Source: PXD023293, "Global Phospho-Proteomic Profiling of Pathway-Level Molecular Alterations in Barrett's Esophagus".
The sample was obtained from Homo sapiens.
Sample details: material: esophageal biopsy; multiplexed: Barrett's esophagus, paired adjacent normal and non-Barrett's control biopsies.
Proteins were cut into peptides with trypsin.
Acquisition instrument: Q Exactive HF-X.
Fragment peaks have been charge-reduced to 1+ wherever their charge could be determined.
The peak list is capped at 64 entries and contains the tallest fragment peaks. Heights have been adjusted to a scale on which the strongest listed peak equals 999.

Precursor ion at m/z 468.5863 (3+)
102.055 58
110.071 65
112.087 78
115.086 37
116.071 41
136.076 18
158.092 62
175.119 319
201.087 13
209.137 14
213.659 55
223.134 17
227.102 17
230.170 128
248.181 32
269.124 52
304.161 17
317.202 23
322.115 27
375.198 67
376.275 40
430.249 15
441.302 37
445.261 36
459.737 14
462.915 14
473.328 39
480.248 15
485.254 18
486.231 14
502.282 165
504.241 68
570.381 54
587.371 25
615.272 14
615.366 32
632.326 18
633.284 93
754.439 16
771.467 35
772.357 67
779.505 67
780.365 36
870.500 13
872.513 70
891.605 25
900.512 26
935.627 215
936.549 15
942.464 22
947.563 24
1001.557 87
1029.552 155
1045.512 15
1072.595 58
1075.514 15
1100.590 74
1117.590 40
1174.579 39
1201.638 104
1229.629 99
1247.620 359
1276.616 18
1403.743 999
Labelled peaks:
imm(E)	102.055
imm(R-NH3)	112.087
y1-NH3	158.092
y1	175.119
cleaved tag	230.170
y2	304.161
b1	317.202
y3	375.198
b2	445.261
precursor-NH3^3	462.915
y8^2	480.248
b3-NH3	485.254
y4-H2O	486.231
b3	502.282
y4	504.241
a4	587.371
y5-H2O	615.272
b4	615.366
y5	633.284
b5-NH3	754.439
b5	771.467
y6-NH3	772.357
a6	872.513
b6	900.512
y8-NH3	942.464
a7	1001.557
b7	1029.552
a8	1072.595
b8	1100.590
a9	1201.638
b9	1229.629
precursor	1403.743
Best match: (tmt)-SQGLREEAER
Reliability: confident, 99%
Mods: a TMT 6/10/11-plex tag on the N-terminus
Formula: C54[13C]4H99N18[15N]O21
Cleavages seen: 9 of 9
Source protein: Huntingtin-interacting protein 1-related protein (HIP1R, O75146)
Neutral mass: 1402.737 Da
Order not fixed by the main ion series: none